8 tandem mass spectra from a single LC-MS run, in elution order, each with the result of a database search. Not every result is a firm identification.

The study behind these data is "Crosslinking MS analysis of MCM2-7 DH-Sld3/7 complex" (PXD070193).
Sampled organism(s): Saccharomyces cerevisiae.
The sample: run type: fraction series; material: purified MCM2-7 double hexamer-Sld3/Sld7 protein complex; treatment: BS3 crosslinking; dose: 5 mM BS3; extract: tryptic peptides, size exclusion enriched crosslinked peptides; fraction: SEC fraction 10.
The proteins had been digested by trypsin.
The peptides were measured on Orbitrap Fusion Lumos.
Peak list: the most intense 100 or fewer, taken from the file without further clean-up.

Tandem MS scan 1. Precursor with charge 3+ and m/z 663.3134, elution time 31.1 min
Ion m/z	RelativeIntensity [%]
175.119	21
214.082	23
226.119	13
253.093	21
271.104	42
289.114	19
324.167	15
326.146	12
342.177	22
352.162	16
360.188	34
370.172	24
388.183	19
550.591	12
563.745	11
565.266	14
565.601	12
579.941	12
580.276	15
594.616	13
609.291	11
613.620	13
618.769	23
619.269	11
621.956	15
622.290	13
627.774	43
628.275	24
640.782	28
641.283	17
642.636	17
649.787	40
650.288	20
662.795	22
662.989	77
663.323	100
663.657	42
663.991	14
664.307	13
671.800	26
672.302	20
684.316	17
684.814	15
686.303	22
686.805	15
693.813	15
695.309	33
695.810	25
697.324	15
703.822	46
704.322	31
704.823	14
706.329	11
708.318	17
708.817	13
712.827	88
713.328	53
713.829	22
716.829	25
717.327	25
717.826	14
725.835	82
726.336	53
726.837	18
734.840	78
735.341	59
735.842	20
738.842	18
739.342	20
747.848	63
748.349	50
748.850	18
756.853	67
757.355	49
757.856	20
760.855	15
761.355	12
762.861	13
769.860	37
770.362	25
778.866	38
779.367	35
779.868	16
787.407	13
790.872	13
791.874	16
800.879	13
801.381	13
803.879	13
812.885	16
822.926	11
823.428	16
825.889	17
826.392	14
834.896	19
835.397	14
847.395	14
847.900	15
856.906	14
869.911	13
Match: GSSGVGLTAAVTTDRETGER and an aluminium ion in place of three protons (+23.958 Da), position not fixed by the fragments [40%]
Labelled peaks: [(175.119, "y(1)"), (214.082, "b(3)-H2O"), (271.104, "b(4)-H2O"), (289.114, "b(4)"), (360.188, "a(5)"), (370.172, "b(5)-H2O"), (388.183, "b(5)"), (791.874, "y(15)-H2O²⁺"), (800.879, "y(15)²⁺"), (801.381, "y(15)²⁺+i"), (869.911, "y(17)-H2O²⁺")]

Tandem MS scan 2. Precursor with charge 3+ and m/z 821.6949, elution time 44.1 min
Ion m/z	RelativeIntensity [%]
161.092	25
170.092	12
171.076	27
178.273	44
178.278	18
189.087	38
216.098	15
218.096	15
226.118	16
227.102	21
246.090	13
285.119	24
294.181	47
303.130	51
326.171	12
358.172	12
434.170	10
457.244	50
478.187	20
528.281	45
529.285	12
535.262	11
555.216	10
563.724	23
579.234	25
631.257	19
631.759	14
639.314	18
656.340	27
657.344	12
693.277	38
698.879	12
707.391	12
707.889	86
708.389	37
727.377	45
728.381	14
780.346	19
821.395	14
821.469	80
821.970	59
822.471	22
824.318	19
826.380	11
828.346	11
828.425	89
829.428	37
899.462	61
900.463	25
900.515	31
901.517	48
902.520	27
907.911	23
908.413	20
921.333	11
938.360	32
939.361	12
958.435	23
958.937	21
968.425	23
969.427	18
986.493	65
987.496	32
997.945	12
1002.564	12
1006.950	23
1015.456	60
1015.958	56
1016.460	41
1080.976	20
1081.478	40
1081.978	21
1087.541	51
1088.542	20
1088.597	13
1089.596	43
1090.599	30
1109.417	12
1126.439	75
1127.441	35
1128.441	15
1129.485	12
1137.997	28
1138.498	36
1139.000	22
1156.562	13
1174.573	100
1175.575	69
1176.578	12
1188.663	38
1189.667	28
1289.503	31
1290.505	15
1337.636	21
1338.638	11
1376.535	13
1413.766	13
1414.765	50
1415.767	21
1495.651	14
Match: STNM(ox)NT(-h2o)YRC(cam)YSTSATAQAYFK [85%]
Labelled peaks: [(161.092, "a(2)"), (171.076, "b(2)-H2O"), (189.087, "b(2)"), (216.098, "internal TN"), (285.119, "b(3)-H2O"), (294.181, "y(2)"), (303.130, "b(3)"), (457.244, "y(3)"), (528.281, "y(4)"), (529.285, "y(4)+i"), (555.216, "b(9)-NH3²⁺"), (563.724, "b(9)²⁺"), (639.314, "y(5)-NH3"), (656.340, "y(5)"), (657.344, "y(5)+i"), (727.377, "y(6)"), (728.381, "y(6)+i"), (828.425, "y(7)"), (829.428, "y(7)+i"), (899.462, "y(8)"), (900.463, "y(8)+i"), (986.493, "y(9)"), (987.496, "y(9)+i"), (1080.976, "y(18)²⁺"), (1081.478, "y(18)²⁺+i"), (1081.978, "y(18)²⁺+2i"), (1087.541, "y(10)"), (1088.542, "y(10)+i"), (1109.417, "b(9)-NH3"), (1126.439, "b(9)"), (1127.441, "b(9)+i"), (1128.441, "b(9)+2i"), (1129.485, "y(19)-NH3²⁺"), (1137.997, "y(19)²⁺"), (1138.498, "y(19)²⁺+i"), (1139.000, "y(19)²⁺+2i"), (1156.562, "y(11)-H2O"), (1174.573, "y(11)"), (1175.575, "y(11)+i"), (1176.578, "y(11)+2i"), (1289.503, "b(10)"), (1290.505, "b(10)+i"), (1337.636, "y(12)"), (1338.638, "y(12)+i"), (1376.535, "b(11)")]

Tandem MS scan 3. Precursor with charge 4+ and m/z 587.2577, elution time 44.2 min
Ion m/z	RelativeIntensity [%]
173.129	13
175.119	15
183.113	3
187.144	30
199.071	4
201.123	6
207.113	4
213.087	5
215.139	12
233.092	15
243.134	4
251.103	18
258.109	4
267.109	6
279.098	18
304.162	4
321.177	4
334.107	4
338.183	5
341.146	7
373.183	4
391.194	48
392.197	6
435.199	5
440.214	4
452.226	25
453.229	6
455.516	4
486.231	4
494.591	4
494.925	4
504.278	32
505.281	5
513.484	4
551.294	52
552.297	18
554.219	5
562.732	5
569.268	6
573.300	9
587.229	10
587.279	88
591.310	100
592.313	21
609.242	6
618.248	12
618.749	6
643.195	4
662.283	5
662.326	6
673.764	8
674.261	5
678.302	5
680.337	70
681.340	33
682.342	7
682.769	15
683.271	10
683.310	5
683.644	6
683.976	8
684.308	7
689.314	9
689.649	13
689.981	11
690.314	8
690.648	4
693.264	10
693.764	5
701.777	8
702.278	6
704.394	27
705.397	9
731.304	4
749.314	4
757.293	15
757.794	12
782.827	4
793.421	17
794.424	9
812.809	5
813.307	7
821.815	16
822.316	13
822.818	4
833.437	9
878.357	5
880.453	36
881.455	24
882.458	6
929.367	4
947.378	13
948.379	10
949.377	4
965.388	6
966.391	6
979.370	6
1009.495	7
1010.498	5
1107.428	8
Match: YDPDQVDDREQQELSLSER with an aluminium ion in place of three protons (+23.958 Da); the site is not settled [90%]
Labelled peaks: [(175.119, "y(1)"), (251.103, "a(2)"), (279.098, "b(2)"), (304.162, "y(2)"), (373.183, "y(3)-H2O"), (391.194, "y(3)"), (392.197, "y(3)+i"), (486.231, "internal VDDR"), (504.278, "y(4)"), (505.281, "y(4)+i"), (573.300, "y(5)-H2O"), (591.310, "y(5)"), (592.313, "y(5)+i"), (643.195, "b(5)"), (693.264, "b(11)²⁺"), (693.764, "b(11)²⁺+i"), (704.394, "y(6)"), (705.397, "y(6)+i"), (757.293, "b(12)²⁺"), (757.794, "b(12)²⁺+i"), (812.809, "b(13)-H2O²⁺"), (813.307, "b(13)-NH3²⁺"), (821.815, "b(13)²⁺"), (822.316, "b(13)²⁺+i"), (822.818, "b(13)²⁺+2i"), (833.437, "y(7)"), (878.357, "b(14)²⁺")]

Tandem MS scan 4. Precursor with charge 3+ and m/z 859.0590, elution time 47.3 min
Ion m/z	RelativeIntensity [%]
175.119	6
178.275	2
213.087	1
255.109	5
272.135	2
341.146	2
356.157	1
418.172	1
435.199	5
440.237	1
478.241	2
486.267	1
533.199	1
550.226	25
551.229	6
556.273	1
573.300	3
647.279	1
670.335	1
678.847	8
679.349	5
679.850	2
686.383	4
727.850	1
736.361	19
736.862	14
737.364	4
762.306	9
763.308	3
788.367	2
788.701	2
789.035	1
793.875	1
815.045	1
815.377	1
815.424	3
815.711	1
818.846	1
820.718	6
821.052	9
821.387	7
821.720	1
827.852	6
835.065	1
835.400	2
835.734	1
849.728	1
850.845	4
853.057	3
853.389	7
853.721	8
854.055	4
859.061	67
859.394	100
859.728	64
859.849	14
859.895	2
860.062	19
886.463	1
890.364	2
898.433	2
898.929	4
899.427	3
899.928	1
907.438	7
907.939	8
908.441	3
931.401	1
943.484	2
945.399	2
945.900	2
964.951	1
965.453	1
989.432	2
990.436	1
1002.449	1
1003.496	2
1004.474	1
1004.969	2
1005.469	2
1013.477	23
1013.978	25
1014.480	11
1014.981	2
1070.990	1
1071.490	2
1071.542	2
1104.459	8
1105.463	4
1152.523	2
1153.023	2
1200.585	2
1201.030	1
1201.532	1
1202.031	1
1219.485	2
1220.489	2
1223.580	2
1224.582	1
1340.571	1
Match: DRYDPDQVDDREQQELSLS(-h2o)ER [60%]; alternatively DRYDPDQVDDREQQELSLSE(-h2o)R [30%]
The site of the modification is ambiguous.
Labelled peaks for the first candidate: [(175.119, "y(1)"), (213.087, "internal DP"), (255.109, "b(2)-NH3"), (272.135, "b(2)"), (341.146, "internal PDQ"), (356.157, "y(3)-NH3"), (418.172, "b(3)-NH3"), (435.199, "b(3)"), (486.267, "y(4)"), (533.199, "b(4)-NH3"), (550.226, "b(4)"), (551.229, "b(4)+i"), (556.273, "y(5)-NH3"), (573.300, "y(5)"), (647.279, "b(5)"), (670.335, "y(11)-NH3²⁺"), (678.847, "y(11)²⁺"), (679.349, "y(11)²⁺+i"), (679.850, "y(11)²⁺+2i"), (686.383, "y(6)"), (727.850, "y(12)-NH3²⁺"), (736.361, "y(12)²⁺"), (736.862, "y(12)²⁺+i"), (737.364, "y(12)²⁺+2i"), (762.306, "b(6)"), (763.308, "b(6)+i"), (793.875, "y(13)²⁺"), (815.424, "y(7)"), (820.718, "y(20)³⁺"), (821.052, "y(20)³⁺+i"), (821.387, "y(20)³⁺+2i"), (821.720, "y(20)³⁺+3i"), (853.057, "precursor-H2O³⁺"), (853.389, "precursor-NH3³⁺"), (853.721, "precursor-NH3³⁺+i"), (854.055, "precursor-NH3³⁺+2i"), (859.061, "precursor³⁺"), (859.394, "precursor³⁺+i"), (859.728, "precursor³⁺+2i"), (860.062, "precursor³⁺+3i"), (890.364, "b(7)"), (898.433, "y(15)-H2O²⁺"), (898.929, "y(15)-NH3²⁺"), (899.427, "y(15)-NH3²⁺+i"), (899.928, "y(15)-NH3²⁺+2i"), (907.438, "y(15)²⁺"), (907.939, "y(15)²⁺+i"), (908.441, "y(15)²⁺+2i"), (943.484, "y(8)"), (945.399, "b(15)²⁺"), (945.900, "b(15)²⁺+i"), (964.951, "y(16)²⁺"), (965.453, "y(16)²⁺+i"), (989.432, "b(8)"), (990.436, "b(8)+i"), (1004.474, "y(17)-H2O²⁺"), (1004.969, "y(17)-NH3²⁺"), (1005.469, "y(17)-NH3²⁺+i"), (1013.477, "y(17)²⁺"), (1013.978, "y(17)²⁺+i"), (1014.480, "y(17)²⁺+2i"), (1014.981, "y(17)²⁺+3i"), (1070.990, "y(18)²⁺"), (1071.490, "y(18)²⁺+i"), (1071.542, "y(9)"), (1104.459, "b(9)"), (1105.463, "b(9)+i"), (1152.523, "y(19)²⁺"), (1153.023, "y(19)²⁺+i"), (1200.585, "y(10)"), (1201.030, "b(20)²⁺"), (1201.532, "b(20)²⁺+i"), (1202.031, "b(20)²⁺+2i"), (1219.485, "b(10)"), (1220.489, "b(10)+i")]

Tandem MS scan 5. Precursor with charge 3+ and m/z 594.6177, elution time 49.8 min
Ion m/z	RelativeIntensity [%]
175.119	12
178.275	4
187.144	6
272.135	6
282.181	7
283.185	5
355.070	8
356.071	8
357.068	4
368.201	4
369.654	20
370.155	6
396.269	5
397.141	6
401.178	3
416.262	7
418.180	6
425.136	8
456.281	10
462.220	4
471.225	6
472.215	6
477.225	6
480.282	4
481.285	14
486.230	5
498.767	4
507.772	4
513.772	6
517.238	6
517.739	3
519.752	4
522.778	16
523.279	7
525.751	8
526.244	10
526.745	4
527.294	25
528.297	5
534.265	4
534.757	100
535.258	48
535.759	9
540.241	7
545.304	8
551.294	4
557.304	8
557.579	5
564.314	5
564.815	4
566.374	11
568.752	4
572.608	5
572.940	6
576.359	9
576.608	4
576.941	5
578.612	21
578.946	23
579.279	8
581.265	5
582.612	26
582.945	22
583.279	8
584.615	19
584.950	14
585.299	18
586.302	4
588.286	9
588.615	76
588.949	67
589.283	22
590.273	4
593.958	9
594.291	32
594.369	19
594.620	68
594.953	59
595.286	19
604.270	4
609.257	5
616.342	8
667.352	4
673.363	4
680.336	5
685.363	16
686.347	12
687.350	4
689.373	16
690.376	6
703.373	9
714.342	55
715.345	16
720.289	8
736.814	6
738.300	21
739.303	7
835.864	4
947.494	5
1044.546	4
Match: RDEAIEPPFSAEQLR plus an aluminium ion in place of three protons (+23.958 Da), site not determined [90%]
Labelled peaks: [(175.119, "y(1)"), (272.135, "b(2)"), (369.654, "b(6)²⁺"), (370.155, "b(6)²⁺+i"), (401.178, "b(3)"), (416.262, "y(3)"), (418.180, "b(7)²⁺"), (472.215, "b(4)"), (513.772, "y(9)-H2O²⁺"), (522.778, "y(9)²⁺"), (523.279, "y(9)²⁺+i"), (527.294, "y(4)-H2O"), (528.297, "y(4)-H2O+i"), (540.241, "b(9)²⁺"), (545.304, "y(4)"), (557.304, "a(5)"), (585.299, "b(5)"), (586.302, "b(5)+i"), (588.615, "precursor-H2O³⁺"), (588.949, "precursor-H2O³⁺+i"), (589.283, "precursor-H2O³⁺+2i"), (590.273, "y(10)-H2O²⁺"), (594.620, "precursor³⁺"), (594.953, "precursor³⁺+i"), (595.286, "precursor³⁺+2i"), (616.342, "y(5)"), (685.363, "y(6)-H2O"), (686.347, "y(6)-NH3"), (687.350, "y(6)-NH3+i"), (703.373, "y(6)"), (720.289, "b(6)-H2O"), (738.300, "b(6)"), (739.303, "b(6)+i"), (947.494, "y(8)"), (1044.546, "y(9)")]

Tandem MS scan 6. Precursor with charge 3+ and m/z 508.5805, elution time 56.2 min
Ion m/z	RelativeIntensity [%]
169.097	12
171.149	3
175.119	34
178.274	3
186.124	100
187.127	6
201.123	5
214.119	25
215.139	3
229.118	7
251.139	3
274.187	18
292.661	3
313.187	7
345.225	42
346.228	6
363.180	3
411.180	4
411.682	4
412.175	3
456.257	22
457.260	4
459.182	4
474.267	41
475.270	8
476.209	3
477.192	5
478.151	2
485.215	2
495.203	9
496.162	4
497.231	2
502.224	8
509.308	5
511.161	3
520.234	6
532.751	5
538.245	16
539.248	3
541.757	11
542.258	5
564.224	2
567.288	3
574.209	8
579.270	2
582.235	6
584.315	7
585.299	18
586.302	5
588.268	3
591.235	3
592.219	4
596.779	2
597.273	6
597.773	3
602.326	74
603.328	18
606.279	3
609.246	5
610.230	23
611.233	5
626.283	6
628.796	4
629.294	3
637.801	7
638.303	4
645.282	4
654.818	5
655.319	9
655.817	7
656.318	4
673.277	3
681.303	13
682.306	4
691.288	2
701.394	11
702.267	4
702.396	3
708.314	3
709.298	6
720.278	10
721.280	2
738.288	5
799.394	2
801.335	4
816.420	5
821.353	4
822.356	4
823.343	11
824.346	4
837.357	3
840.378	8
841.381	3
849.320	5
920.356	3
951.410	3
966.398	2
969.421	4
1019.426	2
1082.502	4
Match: NVVELEDVQEAVR, carrying an aluminium ion in place of three protons (+23.958 Da) at an undetermined site [90%]
Labelled peaks: [(175.119, "y(1)"), (186.124, "a(2)"), (187.127, "a(2)+i"), (201.123, "internal VE-CO"), (214.119, "b(2)"), (229.118, "internal VE"), (274.187, "y(2)"), (292.661, "y(5)-H2O²⁺"), (313.187, "b(3)"), (345.225, "y(3)"), (346.228, "y(3)+i"), (456.257, "y(4)-H2O"), (457.260, "y(4)-H2O+i"), (474.267, "y(4)"), (475.270, "y(4)+i"), (476.209, "y(8)-H2O²⁺"), (485.215, "y(8)²⁺"), (495.203, "internal VELE(al)"), (496.162, "internal E(al)DVQ"), (511.161, "internal ELE(al)D"), (532.751, "y(9)-H2O²⁺"), (541.757, "y(9)²⁺"), (542.258, "y(9)²⁺+i"), (584.315, "y(5)-H2O"), (585.299, "y(5)-NH3"), (586.302, "y(5)-NH3+i"), (597.273, "y(10)-H2O²⁺"), (597.773, "y(10)-H2O²⁺+i"), (602.326, "y(5)"), (603.328, "y(5)+i"), (606.279, "y(10)²⁺"), (691.288, "b(6)-NH3"), (701.394, "y(6)"), (702.396, "y(6)+i"), (708.314, "b(6)"), (799.394, "y(7)-NH3"), (816.420, "y(7)"), (823.343, "b(7)"), (824.346, "b(7)+i"), (951.410, "y(8)-H2O"), (969.421, "y(8)"), (1082.502, "y(9)")]

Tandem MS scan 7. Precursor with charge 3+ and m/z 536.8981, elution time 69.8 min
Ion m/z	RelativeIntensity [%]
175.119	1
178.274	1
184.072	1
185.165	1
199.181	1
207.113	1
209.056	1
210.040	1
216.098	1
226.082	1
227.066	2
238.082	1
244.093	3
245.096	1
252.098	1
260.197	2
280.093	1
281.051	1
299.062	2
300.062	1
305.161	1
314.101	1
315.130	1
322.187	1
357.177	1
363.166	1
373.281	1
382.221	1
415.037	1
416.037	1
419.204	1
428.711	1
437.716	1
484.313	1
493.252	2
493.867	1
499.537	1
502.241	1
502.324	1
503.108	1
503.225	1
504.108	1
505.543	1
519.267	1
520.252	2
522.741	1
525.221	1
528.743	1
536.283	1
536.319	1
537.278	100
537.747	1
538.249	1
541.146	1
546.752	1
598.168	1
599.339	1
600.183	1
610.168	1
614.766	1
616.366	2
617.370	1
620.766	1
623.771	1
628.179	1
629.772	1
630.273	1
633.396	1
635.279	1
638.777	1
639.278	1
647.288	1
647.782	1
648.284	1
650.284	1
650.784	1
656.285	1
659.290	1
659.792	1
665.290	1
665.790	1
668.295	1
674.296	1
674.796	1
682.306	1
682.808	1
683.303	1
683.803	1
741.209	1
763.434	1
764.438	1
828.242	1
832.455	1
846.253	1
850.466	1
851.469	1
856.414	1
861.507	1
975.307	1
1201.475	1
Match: DQASDSMSFNELIK, carrying an aluminium ion in place of three protons (+23.958 Da) at an undetermined site [90%]
Labelled peaks: [(216.098, "a(2)"), (226.082, "b(2)-H2O"), (227.066, "b(2)-NH3"), (244.093, "b(2)"), (245.096, "b(2)+i"), (260.197, "y(2)"), (315.130, "b(3)"), (357.177, "internal NEL"), (373.281, "y(3)"), (382.221, "y(6)²⁺"), (484.313, "y(4)-H2O"), (502.324, "y(4)"), (541.146, "b(5)"), (599.339, "y(5)-NH3"), (600.183, "a(6)"), (610.168, "b(6)-H2O"), (616.366, "y(5)"), (617.370, "y(5)+i"), (628.179, "b(6)"), (638.777, "y(11)-H2O²⁺"), (639.278, "y(11)-H2O²⁺+i"), (647.782, "y(11)²⁺"), (648.284, "y(11)²⁺+i"), (674.296, "y(12)-H2O²⁺"), (674.796, "y(12)-H2O²⁺+i"), (683.303, "y(12)²⁺"), (683.803, "y(12)²⁺+i"), (741.209, "b(7)-H2O"), (763.434, "y(6)"), (764.438, "y(6)+i"), (828.242, "b(8)-H2O"), (832.455, "y(7)-H2O"), (846.253, "b(8)"), (850.466, "y(7)"), (851.469, "y(7)+i"), (975.307, "b(9)-H2O")]

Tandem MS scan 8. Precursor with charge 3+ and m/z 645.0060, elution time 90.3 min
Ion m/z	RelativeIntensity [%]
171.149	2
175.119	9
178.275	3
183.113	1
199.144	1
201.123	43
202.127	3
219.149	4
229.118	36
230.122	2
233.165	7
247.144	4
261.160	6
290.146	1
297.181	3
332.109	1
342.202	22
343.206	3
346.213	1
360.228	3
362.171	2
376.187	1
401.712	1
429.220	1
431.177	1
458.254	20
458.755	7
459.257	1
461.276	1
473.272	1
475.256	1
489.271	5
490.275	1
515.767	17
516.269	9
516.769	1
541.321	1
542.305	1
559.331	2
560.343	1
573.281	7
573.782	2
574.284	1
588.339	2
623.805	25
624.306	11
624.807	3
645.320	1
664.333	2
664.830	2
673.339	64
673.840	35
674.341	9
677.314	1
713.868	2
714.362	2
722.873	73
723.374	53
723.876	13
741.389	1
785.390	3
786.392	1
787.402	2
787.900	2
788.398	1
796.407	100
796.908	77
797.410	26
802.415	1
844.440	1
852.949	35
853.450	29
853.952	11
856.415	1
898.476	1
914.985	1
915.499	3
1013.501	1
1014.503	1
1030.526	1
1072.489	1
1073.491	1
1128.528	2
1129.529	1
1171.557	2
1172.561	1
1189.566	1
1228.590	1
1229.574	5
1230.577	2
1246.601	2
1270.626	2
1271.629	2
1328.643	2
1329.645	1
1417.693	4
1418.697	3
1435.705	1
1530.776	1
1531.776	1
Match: DLLFVVTDDINEIRDR [99%]
Labelled peaks: [(171.149, "internal VV-CO"), (175.119, "y(1)"), (199.144, "internal VV"), (201.123, "a(2)"), (202.127, "a(2)+i"), (219.149, "internal FV-CO"), (229.118, "b(2)"), (230.122, "b(2)+i"), (233.165, "internal LF-CO"), (247.144, "internal FV"), (261.160, "internal LF"), (290.146, "y(2)"), (332.109, "internal TDD"), (342.202, "b(3)"), (343.206, "b(3)+i"), (346.213, "internal FVV"), (360.228, "internal LFV"), (401.712, "y(6)²⁺"), (429.220, "y(3)-NH3"), (431.177, "internal VTDD"), (458.254, "y(7)²⁺"), (458.755, "y(7)²⁺+i"), (459.257, "y(7)²⁺+2i"), (461.276, "a(4)"), (489.271, "b(4)"), (490.275, "b(4)+i"), (515.767, "y(8)²⁺"), (516.269, "y(8)²⁺+i"), (516.769, "y(8)²⁺+2i"), (541.321, "y(4)-H2O"), (542.305, "y(4)-NH3"), (559.331, "y(4)"), (560.343, "a(5)"), (573.281, "y(9)²⁺"), (573.782, "y(9)²⁺+i"), (574.284, "y(9)²⁺+2i"), (588.339, "b(5)"), (623.805, "y(10)²⁺"), (624.306, "y(10)²⁺+i"), (624.807, "y(10)²⁺+2i"), (664.333, "y(11)-H2O²⁺"), (664.830, "y(11)-NH3²⁺"), (673.339, "y(11)²⁺"), (673.840, "y(11)²⁺+i"), (674.341, "y(11)²⁺+2i"), (713.868, "y(12)-H2O²⁺"), (722.873, "y(12)²⁺"), (723.374, "y(12)²⁺+i"), (723.876, "y(12)²⁺+2i"), (785.390, "y(6)-NH3"), (786.392, "y(6)-NH3+i"), (787.402, "y(13)-H2O²⁺"), (787.900, "y(13)-H2O²⁺+i"), (788.398, "y(13)-H2O²⁺+2i"), (796.407, "y(13)²⁺"), (796.908, "y(13)²⁺+i"), (797.410, "y(13)²⁺+2i"), (802.415, "y(6)"), (844.440, "y(14)-NH3²⁺"), (852.949, "y(14)²⁺"), (853.450, "y(14)²⁺+i"), (853.952, "y(14)²⁺+2i"), (898.476, "y(7)-NH3"), (915.499, "y(7)"), (1013.501, "y(8)-NH3"), (1014.503, "y(8)-NH3+i"), (1030.526, "y(8)"), (1128.528, "y(9)-NH3"), (1129.529, "y(9)-NH3+i"), (1229.574, "y(10)-NH3"), (1230.577, "y(10)-NH3+i"), (1246.601, "y(10)"), (1328.643, "y(11)-NH3"), (1329.645, "y(11)-NH3+i")]